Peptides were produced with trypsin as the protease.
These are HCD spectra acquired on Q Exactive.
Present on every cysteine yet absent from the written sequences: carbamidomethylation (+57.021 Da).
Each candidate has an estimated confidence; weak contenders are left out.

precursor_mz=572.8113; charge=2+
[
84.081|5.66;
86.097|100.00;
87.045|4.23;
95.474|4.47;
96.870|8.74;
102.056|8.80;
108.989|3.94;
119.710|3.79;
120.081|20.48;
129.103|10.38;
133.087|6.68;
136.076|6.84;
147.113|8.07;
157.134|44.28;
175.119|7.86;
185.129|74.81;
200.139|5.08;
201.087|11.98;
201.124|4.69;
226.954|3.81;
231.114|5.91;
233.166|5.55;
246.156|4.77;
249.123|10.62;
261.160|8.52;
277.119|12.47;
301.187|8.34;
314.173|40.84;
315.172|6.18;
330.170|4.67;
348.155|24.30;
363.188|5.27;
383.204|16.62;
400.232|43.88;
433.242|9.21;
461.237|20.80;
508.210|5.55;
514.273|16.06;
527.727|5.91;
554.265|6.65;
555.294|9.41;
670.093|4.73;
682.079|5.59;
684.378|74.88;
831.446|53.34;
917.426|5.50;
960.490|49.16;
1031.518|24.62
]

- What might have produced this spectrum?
  IAEFLGNPGAR (almost certain)

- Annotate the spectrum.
  86.097 [Imm-L/I]; 102.056 [Imm-E]; 120.081 [Imm-F]; 157.134 [a2]; 175.119 [y1]; 185.129 [b2]; 201.087 [int AE]; 233.166 [int FL-CO]; 246.156 [y2]; 249.123 [y5-NH3^2]; 261.160 [int FL]; 277.119 [int EF]; 314.173 [b3]; 348.155 [int AEF]; 383.204 [y4-NH3]; 400.232 [y4]; 433.242 [a4]; 461.237 [b4]; 514.273 [y5]; 554.265 [y6-NH3]; 684.378 [y7]; 831.446 [y8]; 960.490 [y9]; 1031.518 [y10]

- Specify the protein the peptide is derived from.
  Low-affinity Fe(2+) transport protein (FET4, P40988), residues 4 to 14.